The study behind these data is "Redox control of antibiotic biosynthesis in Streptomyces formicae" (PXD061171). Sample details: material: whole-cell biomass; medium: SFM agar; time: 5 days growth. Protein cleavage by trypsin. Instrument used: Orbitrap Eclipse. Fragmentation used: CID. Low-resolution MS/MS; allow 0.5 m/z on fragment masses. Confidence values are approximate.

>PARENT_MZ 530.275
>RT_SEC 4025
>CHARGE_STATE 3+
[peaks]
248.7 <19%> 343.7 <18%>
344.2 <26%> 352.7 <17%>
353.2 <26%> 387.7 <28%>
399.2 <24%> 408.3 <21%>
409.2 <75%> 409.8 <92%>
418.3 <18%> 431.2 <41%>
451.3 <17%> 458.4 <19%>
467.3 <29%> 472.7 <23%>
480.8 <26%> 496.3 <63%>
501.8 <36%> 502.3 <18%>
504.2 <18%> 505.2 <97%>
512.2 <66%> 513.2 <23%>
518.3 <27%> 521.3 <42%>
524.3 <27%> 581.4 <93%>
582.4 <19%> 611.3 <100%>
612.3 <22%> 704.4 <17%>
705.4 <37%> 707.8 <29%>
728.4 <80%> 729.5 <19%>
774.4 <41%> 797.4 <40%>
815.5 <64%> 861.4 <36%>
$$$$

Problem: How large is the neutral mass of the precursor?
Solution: Using (m/z − 1.00728) × 3, the mass is 1587.803 Da.

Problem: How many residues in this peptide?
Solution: Residue count: 10.

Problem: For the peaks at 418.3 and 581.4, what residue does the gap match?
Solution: The step is 163.1; tyrosine (Y) has residue mass 163.1 and matches it.

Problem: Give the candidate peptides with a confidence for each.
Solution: [+304.2071]-LYFSYDSPHR [0.99]

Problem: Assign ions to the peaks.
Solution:
248.7 → y4^2
387.7 → y6^2
409.2 → y3
418.3 → b1
431.2 → y7^2
480.8 → b5-H2O^2
496.3 → y4
505.2 → y8^2
524.3 → precursor-H2O^3
581.4 → b2
582.4 → b2 isotope
611.3 → y5
612.3 → y5 isotope
707.8 → b9^2
728.4 → b3
729.5 → b3 isotope
774.4 → y6
797.4 → b4-H2O
815.5 → b4
861.4 → y7